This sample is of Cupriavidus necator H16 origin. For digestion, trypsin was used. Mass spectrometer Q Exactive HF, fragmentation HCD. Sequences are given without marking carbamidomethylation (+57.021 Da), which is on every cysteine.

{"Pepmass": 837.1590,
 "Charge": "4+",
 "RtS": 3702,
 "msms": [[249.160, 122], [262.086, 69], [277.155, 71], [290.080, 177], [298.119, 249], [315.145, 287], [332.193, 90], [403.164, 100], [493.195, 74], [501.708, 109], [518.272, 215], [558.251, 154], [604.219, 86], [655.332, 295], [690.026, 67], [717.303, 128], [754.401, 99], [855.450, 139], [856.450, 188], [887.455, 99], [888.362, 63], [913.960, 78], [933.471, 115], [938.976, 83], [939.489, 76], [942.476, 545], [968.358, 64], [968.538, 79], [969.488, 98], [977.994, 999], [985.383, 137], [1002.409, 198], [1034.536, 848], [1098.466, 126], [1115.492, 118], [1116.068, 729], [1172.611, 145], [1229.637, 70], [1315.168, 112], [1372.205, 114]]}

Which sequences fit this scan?
WQCELGNNLYIAGDMLRDEVLTVHWQGK, high, 99%

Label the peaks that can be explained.
int(LY-CO) 249.160
int(CE-CO) 262.086
int(LY) 277.155
int(CE) 290.080
b2-NH3 298.119
b2 315.145
y3 332.193
int(CEL) 403.164
y4 518.272
b4 604.219
y5 655.332
y18^3 690.026
b5 717.303
y6 754.401
y7 855.450
y14^2 856.450
b7 888.362
y15^2 913.960
y16-H2O^2 933.471
y16^2 942.476
y8 968.538
y17-NH3^2 969.488
y17^2 977.994
b8-NH3 985.383
b8 1002.409
y18^2 1034.536
b9-NH3 1098.466
b9 1115.492
y19^2 1116.068
y20^2 1172.611
y21^2 1229.637
y23^2 1315.168